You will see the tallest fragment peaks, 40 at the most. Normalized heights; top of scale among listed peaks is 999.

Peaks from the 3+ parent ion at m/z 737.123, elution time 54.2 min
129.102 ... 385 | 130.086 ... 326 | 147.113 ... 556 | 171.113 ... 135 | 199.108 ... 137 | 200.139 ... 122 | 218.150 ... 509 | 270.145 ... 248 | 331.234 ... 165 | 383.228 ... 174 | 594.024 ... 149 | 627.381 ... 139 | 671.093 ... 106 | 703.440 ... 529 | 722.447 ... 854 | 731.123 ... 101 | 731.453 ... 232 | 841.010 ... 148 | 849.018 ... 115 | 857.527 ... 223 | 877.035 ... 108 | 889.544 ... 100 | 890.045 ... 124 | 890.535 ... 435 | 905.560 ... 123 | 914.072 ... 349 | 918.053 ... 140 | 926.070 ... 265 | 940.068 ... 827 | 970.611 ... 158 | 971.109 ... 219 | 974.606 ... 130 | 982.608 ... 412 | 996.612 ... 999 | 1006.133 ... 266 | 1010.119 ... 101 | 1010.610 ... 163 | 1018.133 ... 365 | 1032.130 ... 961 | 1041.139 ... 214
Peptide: TPALIALRYQLQRGVVVLAK [good, 90%]
Bond coverage: 9 of 19; Neutral mass: 2208.347 Da; Stretches of unproven order: A6-V16
Fragment annotation:
129.102 ... 385 "y1-H2O" | 130.086 ... 326 "y1-NH3" | 147.113 ... 556 "y1" | 171.113 ... 135 "a2" | 199.108 ... 137 "b2" | 200.139 ... 122 "y2-H2O" | 218.150 ... 509 "y2" | 270.145 ... 248 "b3" | 331.234 ... 165 "y3" | 383.228 ... 174 "b4" | 594.024 ... 149 "unknown" | 627.381 ... 139 "unknown" | 671.093 ... 106 "y18³⁺" | 703.440 ... 529 "y19³⁺" | 722.447 ... 854 "unknown" | 731.123 ... 101 "parent-H2O³⁺" | 731.453 ... 232 "parent-NH3³⁺" | 841.010 ... 148 "unknown" | 849.018 ... 115 "y15-NH3²⁺" | 857.527 ... 223 "y15²⁺" | 877.035 ... 108 "unknown" | 889.544 ... 100 "unknown" | 890.045 ... 124 "unknown" | 890.535 ... 435 "b16²⁺" | 905.560 ... 123 "y16-NH3²⁺" | 914.072 ... 349 "y16²⁺" | 918.053 ... 140 "unknown" | 926.070 ... 265 "unknown" | 940.068 ... 827 "b17²⁺" | 970.611 ... 158 "y17²⁺" | 971.109 ... 219 "y17²⁺ M+1" | 974.606 ... 130 "unknown" | 982.608 ... 412 "unknown" | 996.612 ... 999 "b18²⁺" | 1006.133 ... 266 "y18²⁺" | 1010.119 ... 101 "unknown" | 1010.610 ... 163 "unknown" | 1018.133 ... 365 "unknown" | 1032.130 ... 961 "b19²⁺" | 1041.139 ... 214 "unknown"

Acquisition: The sample comes from Homo sapiens. Proteolytic enzyme: trypsin. Fragmentation was carried out by HCD.